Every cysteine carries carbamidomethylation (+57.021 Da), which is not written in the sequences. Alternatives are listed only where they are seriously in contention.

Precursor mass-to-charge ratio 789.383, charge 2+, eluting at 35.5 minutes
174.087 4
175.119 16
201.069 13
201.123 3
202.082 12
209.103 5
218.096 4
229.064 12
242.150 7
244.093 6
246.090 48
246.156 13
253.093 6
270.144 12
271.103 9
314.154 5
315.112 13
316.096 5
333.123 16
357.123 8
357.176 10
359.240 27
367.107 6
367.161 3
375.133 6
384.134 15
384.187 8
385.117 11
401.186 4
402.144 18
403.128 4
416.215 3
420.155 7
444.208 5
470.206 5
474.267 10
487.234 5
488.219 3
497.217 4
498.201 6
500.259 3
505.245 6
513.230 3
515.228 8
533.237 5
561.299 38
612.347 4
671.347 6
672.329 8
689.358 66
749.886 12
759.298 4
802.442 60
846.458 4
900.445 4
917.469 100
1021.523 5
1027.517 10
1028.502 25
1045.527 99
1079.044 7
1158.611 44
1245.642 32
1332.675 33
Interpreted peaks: 174.087 is internal NS-CO; 175.119 is y1+; 201.123 is internal SL; 202.082 is internal NS; 218.096 is a2+; 229.064 is b2-NH3+; 242.150 is internal LQ; 244.093 is internal QD; 246.090 is b2+; 246.156 is y2+; 315.112 is b3-H2O+; 316.096 is b3-NH3+; 333.123 is b3+; 357.176 is internal LQD; 359.240 is y3+; 402.144 is b4-H2O+; 403.128 is b4-NH3+; 416.215 is internal SSLQ; 420.155 is b4+; 444.208 is internal SLQD; 474.267 is y4+; 505.245 is a5+; 515.228 is b5-H2O+; 533.237 is b5+; 561.299 is y5+; 671.347 is y6-H2O+; 672.329 is y6-NH3+; 689.358 is y6+; 759.298 is b7-NH3+; 802.442 is y7+; 900.445 is y8-NH3+; 917.469 is y8+; 1027.517 is y9-H2O+; 1028.502 is y9-NH3+; 1045.527 is y9+; 1158.611 is y10+; 1245.642 is y11+; 1332.675 is y12+
Leading candidate: MNSSLQDIQSDIAR
Est. probability: 0.99
Alternative assignments: none in contention
Molecular formula: C63H108N20O25S
Share of listed intensity explained: 82%
Measured neutral mass: 1576.751 Da

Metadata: Protease used: trypsin. The experiment used Orbitrap Fusion as its mass spectrometer.